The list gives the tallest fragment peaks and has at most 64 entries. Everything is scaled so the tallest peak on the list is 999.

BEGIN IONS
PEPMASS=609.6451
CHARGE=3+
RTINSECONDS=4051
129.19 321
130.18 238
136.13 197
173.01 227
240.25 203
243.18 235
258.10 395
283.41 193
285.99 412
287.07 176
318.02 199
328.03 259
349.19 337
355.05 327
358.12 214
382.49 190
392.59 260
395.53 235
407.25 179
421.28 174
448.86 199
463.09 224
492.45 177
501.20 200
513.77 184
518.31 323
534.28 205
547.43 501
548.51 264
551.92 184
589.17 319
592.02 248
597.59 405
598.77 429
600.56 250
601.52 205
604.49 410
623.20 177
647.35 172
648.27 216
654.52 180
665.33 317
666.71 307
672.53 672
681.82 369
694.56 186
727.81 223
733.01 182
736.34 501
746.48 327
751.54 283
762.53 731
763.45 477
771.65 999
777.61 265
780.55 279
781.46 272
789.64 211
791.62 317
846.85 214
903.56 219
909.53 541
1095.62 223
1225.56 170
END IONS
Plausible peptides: {"DGIAYNVGKFPFTANGR": "firm"}
Monoisotopic mass: 1825.9111 Da | Mass error: +1.3 ppm | Matched intensity: 28% | Bond coverage: 9 of 16 | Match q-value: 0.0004 | Observed mass: 1825.913 Da
Interpreted peaks:
y14²⁺ 771.65
y7 762.53
y8 909.53
y13²⁺ 736.34
y11²⁺ 597.59
a3 258.10
y5 518.31
y6 665.33
b2 173.01
b15-H2O²⁺ 789.64
immonium Y 136.13
y12²⁺ 654.52
y6-H2O 647.35

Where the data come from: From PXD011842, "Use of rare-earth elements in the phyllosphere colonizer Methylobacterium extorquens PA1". This one is from Methylorubrum extorquens PA1. Recorded for this sample: strain: PA1; material: bacterial cells; setting: in planta (Arabidopsis thaliana phyllosphere). Protease for the digest: trypsin. Instrument and fragmentation method: Orbitrap Fusion, HCD. Fragments were measured at unit resolution, so match them within 0.5 m/z.